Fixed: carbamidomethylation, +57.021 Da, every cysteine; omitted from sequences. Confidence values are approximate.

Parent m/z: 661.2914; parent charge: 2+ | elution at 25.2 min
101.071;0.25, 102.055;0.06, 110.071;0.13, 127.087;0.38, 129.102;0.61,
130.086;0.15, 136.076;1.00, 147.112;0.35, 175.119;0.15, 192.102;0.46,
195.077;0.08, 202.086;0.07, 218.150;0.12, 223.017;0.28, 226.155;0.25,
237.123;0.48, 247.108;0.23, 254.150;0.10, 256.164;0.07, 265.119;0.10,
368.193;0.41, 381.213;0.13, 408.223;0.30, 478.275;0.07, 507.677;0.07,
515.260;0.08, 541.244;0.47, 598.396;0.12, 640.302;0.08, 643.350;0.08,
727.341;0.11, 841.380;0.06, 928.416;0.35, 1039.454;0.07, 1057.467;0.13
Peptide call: YTQ(deam)SNSVCYAK, high, 99%
Modified residues: deamidation on Q3
Error: +2.0 ppm
Taxon: Homo sapiens
Neutral mass: 1320.568 Da
Order taken from the database: Y1-T2
Matched peaks: y1-H2O (129.102), y1-NH3 (130.086), imm(Y) (136.076), y1 (147.112), y2 (218.150), a2 (237.123), b2-H2O (247.108), b2 (265.119), y3 (381.213), y4 (541.244), y5 (640.302), y6 (727.341), y7 (841.380), y8 (928.416), y9-H2O (1039.454), y9 (1057.467)

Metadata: Sampled organism(s): Homo sapiens. Experimental condition: material: liver tissue; method: LC-MS/MS, Q Exactive HF. Digestion enzyme: trypsin. Fragmentation by HCD.